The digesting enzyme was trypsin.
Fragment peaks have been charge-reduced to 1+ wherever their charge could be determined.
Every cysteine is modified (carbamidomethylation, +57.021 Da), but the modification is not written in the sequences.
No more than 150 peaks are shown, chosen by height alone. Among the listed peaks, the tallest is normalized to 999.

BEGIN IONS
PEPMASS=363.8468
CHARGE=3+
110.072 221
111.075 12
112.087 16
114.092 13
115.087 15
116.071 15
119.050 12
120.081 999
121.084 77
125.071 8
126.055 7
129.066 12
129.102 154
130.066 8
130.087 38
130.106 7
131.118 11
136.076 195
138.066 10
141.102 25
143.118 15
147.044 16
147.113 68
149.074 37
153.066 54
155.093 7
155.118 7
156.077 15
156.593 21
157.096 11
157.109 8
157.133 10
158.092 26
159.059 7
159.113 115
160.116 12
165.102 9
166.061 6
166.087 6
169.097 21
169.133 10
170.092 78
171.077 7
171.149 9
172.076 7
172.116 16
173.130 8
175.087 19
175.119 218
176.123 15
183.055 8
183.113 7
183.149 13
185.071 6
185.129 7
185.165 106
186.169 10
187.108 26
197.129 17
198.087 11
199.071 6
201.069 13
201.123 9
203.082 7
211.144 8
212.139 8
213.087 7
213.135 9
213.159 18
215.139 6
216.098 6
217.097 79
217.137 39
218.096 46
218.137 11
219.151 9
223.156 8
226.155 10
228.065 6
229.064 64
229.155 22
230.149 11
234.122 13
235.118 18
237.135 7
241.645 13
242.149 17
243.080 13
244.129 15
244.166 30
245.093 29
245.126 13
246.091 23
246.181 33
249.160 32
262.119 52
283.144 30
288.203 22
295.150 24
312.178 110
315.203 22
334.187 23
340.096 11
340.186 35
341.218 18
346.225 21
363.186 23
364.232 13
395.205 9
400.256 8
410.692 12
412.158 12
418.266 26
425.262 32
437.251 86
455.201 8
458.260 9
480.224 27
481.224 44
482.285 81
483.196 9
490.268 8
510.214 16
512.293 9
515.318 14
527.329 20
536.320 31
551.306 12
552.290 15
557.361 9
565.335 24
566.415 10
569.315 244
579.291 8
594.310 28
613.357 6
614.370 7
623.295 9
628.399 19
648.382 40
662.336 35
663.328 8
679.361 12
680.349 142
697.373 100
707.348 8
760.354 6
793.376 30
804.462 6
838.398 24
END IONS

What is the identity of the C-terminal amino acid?
R (arginine).

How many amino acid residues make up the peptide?
It has 9 residues.

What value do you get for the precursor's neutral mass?
1088.519 Da, found by subtracting 1.00728 from the m/z and multiplying the difference by 3.

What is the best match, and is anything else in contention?
FNMQSGIHR, probability 99%

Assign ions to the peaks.
110.072: imm(H) | 111.075: imm(H) iso1 | 112.087: imm(R-NH3) | 120.081: imm(F) | 121.084: imm(F) iso1 | 156.593: y2^2 | 157.109: y1-H2O | 158.092: y1-NH3 | 175.119: y1 | 176.123: y1 iso1 | 198.087: QS-H2O internal | 213.135: y3^2 | 216.098: QS internal | 218.096: NM-CO internal | 234.122: a2 | 241.645: y4^2 | 245.093: b2-NH3 | 246.091: NM internal | 262.119: b2 | 295.150: y2-NH3 | 312.178: y2 | 340.186: y6-H2O^2 | 395.205: SGIH internal | 425.262: y3 | 482.285: y4 | 551.306: y5-H2O | 552.290: y5-NH3 | 569.315: y5 | 679.361: y6-H2O | 680.349: y6-NH3 | 697.373: y6

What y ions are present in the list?
y1, y2, y3, y4, y5 and y6.

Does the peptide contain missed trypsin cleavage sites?
None.